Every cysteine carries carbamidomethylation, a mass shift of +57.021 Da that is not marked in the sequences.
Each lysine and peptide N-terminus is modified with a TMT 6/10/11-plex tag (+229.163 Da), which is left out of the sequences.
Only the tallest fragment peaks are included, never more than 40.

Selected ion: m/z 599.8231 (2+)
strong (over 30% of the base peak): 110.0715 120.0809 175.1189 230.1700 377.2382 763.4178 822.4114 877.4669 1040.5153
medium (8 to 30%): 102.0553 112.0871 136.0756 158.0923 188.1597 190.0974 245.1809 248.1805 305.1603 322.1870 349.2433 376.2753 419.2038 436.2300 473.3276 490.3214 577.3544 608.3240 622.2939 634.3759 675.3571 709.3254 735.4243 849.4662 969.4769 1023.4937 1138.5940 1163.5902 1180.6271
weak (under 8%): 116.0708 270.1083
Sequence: FLSGENFR 0.99
Chemical formula: C52[13C]4H84N13[15N]O15
Calculated monoisotopic mass: 1197.6345 Da
Backbone bonds with an ion: 7 of 7
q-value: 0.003
Residues the ladder does not order: none
Fragment ions: 175.1189 = y1, 322.1870 = y2, 436.2300 = y3, 622.2939 = y5, 709.3254 = y6, 822.4114 = y7, 377.2382 = b1, 490.3214 = b2, 577.3544 = b3, 634.3759 = b4, 763.4178 = b5, 877.4669 = b6, 158.0923 = y1-NH3, 305.1603 = y2-NH3, 419.2038 = y3-NH3, 349.2433 = a1, 735.4243 = a5, 849.4662 = a6, 102.0553 = E immonium, 112.0871 = R-NH3 immonium, 120.0809 = F immonium, 230.1700 = intact tag

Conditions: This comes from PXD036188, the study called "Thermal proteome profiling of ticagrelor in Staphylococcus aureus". Sample species: Staphylococcus aureus. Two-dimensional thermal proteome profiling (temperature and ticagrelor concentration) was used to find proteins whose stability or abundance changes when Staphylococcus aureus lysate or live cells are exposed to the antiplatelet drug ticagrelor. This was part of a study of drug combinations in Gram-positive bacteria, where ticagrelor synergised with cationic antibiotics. Experimental condition: tmt mix: ticagrelor doses and temperatures (2D thermal proteome profiling). Digestion was done with trypsin. Note that the instrument was Q Exactive.